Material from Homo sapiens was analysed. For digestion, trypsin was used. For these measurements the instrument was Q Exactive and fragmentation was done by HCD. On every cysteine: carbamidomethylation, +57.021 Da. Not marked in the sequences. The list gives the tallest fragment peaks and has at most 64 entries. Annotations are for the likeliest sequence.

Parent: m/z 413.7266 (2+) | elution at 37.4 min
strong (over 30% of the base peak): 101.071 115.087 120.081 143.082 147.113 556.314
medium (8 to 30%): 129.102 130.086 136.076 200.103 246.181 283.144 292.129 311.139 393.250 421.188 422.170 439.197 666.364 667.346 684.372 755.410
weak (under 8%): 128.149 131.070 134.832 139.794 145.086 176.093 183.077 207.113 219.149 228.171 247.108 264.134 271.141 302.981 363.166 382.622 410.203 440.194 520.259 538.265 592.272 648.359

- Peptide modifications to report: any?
  Nope.

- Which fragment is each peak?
  147.113 y1
246.181 y2
393.250 y3
556.314 y4
684.372 y5
755.410 y6
143.082 b2
271.141 b3
129.102 y1-H2O
130.086 y1-NH3
228.171 y2-H2O
667.346 y5-NH3
115.087 a2
200.103 internal AQ
264.134 internal QY-CO
283.144 internal YF-CO
292.129 internal QY
311.139 internal YF
363.166 internal AQY
439.197 internal QYF
538.265 internal QYFV
101.071 immonium Q
120.081 immonium F
136.076 immonium Y

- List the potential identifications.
  AAQYFVK
Assignment confidence: firm
Other candidates: -

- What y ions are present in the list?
  y1, y2, y3, y4, y5 and y6.

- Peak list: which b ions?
  b2 and b3.